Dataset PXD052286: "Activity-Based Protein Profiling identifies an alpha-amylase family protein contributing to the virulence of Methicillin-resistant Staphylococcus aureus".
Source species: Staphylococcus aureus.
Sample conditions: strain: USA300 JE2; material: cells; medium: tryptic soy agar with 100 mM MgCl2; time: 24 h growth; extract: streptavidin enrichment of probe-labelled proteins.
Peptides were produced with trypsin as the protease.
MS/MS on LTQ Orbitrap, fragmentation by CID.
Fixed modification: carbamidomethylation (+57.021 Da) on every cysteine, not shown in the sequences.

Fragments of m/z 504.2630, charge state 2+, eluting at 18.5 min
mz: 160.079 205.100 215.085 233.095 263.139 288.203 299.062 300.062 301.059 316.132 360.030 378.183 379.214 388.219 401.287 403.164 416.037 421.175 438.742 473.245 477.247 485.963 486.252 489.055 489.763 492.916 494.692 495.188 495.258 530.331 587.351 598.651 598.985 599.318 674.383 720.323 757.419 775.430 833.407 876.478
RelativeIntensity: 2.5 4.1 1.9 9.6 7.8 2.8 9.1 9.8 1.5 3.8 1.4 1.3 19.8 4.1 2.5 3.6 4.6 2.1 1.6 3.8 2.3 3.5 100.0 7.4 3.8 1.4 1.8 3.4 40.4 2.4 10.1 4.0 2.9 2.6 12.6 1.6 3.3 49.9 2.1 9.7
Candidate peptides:
1) MTTSGEIIR	near certain
Mods: none
Elemental formula: C41H74N12O15S
Calculated mass: 1006.5117 Da
Intensity explained: 52%
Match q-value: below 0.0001
Observed mass: 1006.511 Da
Annotation: {"205.100": "a2", "215.085": "b2-H2O", "233.095": "b2", "288.203": "y2", "316.132": "b3-H2O", "379.214": "y7-H2O 2+", "388.219": "y7 2+", "401.287": "y3", "403.164": "b4-H2O", "421.175": "b4", "438.742": "y8 2+", "495.258": "precursor-H2O 2+", "530.331": "y4", "587.351": "y5", "674.383": "y6", "720.323": "b7", "757.419": "y7-H2O", "775.430": "y7", "833.407": "b8", "876.478": "y8"}